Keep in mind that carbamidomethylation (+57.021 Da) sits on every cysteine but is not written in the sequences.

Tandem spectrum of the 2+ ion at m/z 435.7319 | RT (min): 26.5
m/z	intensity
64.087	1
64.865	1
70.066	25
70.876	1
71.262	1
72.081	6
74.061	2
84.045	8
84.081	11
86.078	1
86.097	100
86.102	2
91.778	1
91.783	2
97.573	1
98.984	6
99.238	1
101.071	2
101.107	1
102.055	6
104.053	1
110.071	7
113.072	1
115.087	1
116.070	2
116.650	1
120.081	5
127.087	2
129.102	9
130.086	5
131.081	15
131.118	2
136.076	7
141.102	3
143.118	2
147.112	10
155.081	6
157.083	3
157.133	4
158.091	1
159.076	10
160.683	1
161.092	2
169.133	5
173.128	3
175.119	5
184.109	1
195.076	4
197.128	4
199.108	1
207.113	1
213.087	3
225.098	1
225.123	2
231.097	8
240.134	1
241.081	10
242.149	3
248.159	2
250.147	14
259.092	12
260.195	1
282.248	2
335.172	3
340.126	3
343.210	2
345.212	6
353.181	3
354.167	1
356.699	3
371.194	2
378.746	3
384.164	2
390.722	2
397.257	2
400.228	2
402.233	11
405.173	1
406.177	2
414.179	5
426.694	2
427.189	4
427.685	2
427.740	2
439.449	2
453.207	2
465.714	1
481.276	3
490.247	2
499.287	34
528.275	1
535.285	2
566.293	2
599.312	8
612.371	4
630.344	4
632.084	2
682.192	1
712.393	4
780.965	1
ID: EELPGPTK
How sure: near certain
Share of listed intensity explained: 59%
Bonds covered: 6 of 7
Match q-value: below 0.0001
Precursor neutral mass: 869.449 Da
Residues whose order the peaks leave open: none
Marked peaks:
ion	m/z
y1+	147.112
y2+	248.159
y3+	345.212
y4+	402.233
y5+	499.287
y5++	250.147
y6+	612.371
b2+	259.092
y1-H2O+	129.102
y1-NH3+	130.086
y5-H2O+	481.276
b2-H2O+	241.081
b3-H2O+	354.167
a1+	102.055
a2+	231.097
internal PG-CO	127.087
internal PG	155.081
internal PT	199.108
internal PGPT	353.181
imm P	70.066
imm T	74.061
imm E-H2O	84.045
imm K-NH3	84.081
imm L/I	86.097
imm K	101.107

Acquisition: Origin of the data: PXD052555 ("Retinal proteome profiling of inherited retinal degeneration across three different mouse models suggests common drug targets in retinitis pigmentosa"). The sample was taken from Mus musculus. The sample: material: retina; genotype: wild type; health: healthy; time: postnatal day 38; setting: dark rearing to postnatal day 28, then cyclic light rearing for 9 days; sex: male. The protease used was trypsin. The fragmentation method was HCD, and the measurements were made on Q Exactive.